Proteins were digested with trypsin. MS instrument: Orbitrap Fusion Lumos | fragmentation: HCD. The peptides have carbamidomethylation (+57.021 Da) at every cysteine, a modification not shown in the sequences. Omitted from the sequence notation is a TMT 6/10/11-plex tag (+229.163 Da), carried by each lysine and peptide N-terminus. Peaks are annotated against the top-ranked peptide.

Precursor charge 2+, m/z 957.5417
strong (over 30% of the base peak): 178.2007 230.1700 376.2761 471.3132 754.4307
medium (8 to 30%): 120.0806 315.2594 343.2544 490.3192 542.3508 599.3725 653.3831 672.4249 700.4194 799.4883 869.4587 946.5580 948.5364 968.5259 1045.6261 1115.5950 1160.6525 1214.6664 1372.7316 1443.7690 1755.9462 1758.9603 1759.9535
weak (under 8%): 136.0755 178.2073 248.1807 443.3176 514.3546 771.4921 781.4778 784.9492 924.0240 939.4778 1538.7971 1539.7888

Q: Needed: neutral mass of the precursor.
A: A neutral mass of 1913.069 Da follows from (m/z − 1.00728) × 2.

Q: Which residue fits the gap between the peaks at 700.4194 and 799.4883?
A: The interval measures 99.0689 and matches valine (V), residue mass 99.0684.

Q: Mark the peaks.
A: 376.2761 (y1 +K), 490.3192 (y2 +N), 653.3831 (y3 +Y), 754.4307 (y4 +T), 869.4587 (y5 +N(+0.98)), 968.5259 (y6 +V), 1115.5950 (y7 +F), 1214.6664 (y8 +V), 1372.7316 (y10 +GT), 1443.7690 (y11 +A), 343.2544 (b1 +L), 471.3132 (b2 +Q), 542.3508 (b3 +A), 599.3725 (b4 +G), 700.4194 (b5 +T), 799.4883 (b6 +V), 946.5580 (b7 +F), 1045.6261 (b8 +V), 1160.6525 (b9 +N(+0.98)), 1538.7971 (b12 +TYN), 781.4778 (b6-H2O), 315.2594 (a1), 443.3176 (a2), 514.3546 (a3), 672.4249 (a5), 771.4921 (a6), 948.5364 (parent-H2O^2), 120.0806 (imm F), 136.0755 (imm Y), 230.1700 (tag ion), 1539.7888 (b12 iso1)

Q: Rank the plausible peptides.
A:
1) LQAGTVFVN(+0.98)TYNK (99%)

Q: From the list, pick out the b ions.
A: b1, b2, b3, b4, b5, b6, b7, b8, b9 and b12.

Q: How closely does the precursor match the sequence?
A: The calculated m/z comes out at 957.5405, for an error of +1.3 ppm.

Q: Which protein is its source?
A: Cytosolic 10-formyltetrahydrofolate dehydrogenase (Aldh1l1, Q8R0Y6), residues 853 to 865.